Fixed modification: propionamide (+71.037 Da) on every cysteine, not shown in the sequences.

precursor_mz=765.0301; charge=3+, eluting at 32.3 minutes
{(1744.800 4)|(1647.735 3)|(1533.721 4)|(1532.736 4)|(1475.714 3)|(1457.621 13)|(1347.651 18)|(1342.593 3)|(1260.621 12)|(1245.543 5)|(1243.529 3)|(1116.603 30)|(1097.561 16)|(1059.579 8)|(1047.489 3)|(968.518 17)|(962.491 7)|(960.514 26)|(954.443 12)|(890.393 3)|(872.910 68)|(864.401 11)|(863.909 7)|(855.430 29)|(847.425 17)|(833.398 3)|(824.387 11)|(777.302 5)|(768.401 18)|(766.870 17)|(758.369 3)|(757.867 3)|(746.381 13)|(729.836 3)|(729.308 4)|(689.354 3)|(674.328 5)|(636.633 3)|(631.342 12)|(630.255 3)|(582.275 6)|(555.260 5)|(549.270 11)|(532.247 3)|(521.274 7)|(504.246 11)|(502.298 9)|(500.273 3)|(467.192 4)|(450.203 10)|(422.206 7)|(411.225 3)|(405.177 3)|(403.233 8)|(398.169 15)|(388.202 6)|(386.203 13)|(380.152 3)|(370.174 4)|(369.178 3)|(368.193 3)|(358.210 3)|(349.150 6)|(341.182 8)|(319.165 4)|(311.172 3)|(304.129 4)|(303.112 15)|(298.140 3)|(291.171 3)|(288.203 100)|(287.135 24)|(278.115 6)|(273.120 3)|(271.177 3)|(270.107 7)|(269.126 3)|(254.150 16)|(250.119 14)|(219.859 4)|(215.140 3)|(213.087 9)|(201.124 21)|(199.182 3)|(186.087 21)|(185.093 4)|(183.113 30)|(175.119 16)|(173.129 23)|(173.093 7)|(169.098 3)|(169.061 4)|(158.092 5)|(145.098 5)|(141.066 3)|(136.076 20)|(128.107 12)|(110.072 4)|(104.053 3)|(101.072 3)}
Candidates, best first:
  VTANYPDGQSYELSHEVDLR - near certain
Mods: none
Intensity explained: 70%
Cleavages seen: 17 of 19
From protein: Legume lectin domain-containing protein (PIB30_001929, A0ABU6Y2Z4)
Residues: 213-232
Observed mass: 2292.068 Da
Fragment ions:
288.20	y_2
872.91	y_15^2+
183.11	b_2-18
855.43	y_7
287.14	int(TAN)
173.13	a_2
201.12	b_2
186.09	int(AN)
136.08	Y immonium
1347.65	y_11
768.40	y_6
968.52	y_8
766.87	y_13^2+
1097.56	y_9
254.15	b_3-18
175.12	y_1
398.17	int(PDGQ)
250.12	int(NY-28)
386.20	b_4
1260.62	y_10
954.44	y_16^2+
631.34	y_5
549.27	b_5
824.39	y_14^2+
864.40	y_15-17^2+
213.09	int(PD)
502.30	y_4
403.23	y_3
173.09	int(TA)
270.11	int(PDG)
863.91	y_15-18^2+
521.27	a_5
349.15	int(ANY)
278.12	int(NY)
158.09	y_1-17
145.10	int(TA-28)
674.33	y_11^2+
185.09	int(PD-28)
110.07	H immonium
1532.74	y_13
1744.80	y_15
758.37	y_13-18^2+ 13C
368.19	b_4-18
757.87	y_13-18^2+
369.18	b_4-17
358.21	a_4
269.13	int(TAN-18)
1475.71	y_12
101.07	Q immonium
271.18	y_2-17
273.12	int(GQS)

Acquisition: Proteolysis: trypsin. Acquired on Q Exactive.